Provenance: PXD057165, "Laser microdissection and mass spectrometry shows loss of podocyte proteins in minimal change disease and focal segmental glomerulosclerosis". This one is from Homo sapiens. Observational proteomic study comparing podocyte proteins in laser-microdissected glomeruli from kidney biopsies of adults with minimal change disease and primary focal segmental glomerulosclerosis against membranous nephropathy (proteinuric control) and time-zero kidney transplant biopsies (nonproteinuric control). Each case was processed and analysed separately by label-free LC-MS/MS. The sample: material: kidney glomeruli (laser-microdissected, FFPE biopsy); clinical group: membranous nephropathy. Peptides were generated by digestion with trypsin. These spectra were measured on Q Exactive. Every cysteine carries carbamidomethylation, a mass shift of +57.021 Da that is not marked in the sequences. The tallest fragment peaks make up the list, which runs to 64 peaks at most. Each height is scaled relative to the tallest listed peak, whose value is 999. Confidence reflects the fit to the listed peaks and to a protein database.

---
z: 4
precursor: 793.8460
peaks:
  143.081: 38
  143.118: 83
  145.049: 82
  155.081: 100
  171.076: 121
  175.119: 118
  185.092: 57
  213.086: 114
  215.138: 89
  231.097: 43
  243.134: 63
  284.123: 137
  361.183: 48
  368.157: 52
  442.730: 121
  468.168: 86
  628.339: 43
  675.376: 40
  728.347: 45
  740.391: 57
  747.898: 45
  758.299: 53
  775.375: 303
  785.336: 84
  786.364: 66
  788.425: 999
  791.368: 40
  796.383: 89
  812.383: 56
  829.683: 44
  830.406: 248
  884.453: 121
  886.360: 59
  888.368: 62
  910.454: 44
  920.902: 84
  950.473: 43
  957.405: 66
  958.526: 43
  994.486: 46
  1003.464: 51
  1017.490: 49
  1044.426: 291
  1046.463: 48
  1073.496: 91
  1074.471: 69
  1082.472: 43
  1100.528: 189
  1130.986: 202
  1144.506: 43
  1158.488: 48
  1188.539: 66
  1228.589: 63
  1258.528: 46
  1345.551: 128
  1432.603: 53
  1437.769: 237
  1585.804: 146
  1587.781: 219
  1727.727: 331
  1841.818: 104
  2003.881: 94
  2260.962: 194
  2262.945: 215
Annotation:
- 175.119: y(1)+
- 884.453: y(8)+
- 442.730: y(8)++
- 1100.528: y(10)+
- 1432.603: y(13)+
- 785.336: y(14)++
- 1727.727: y(16)+
- 2003.881: y(18)+
- 2260.962: y(20)+
- 1130.986: y(20)++
- 796.383: y(7)-NH3+
- 468.168: b(5)-H2O+
- 284.123: int(PDA)
Candidate: EGSPDALQNPCYIGTHGCDTN[+0.9840]AACRPGPR (prob. 90%)
PTMs: deamidation on N21
Calculated monoisotopic mass: 3171.3557 Da
Precursor error: -0.2 ppm
Bond coverage: 8 of 28
Protein match: Nidogen-1 (NID1, P14543)
Residues: 662-690
Measured neutral mass: 3171.355 Da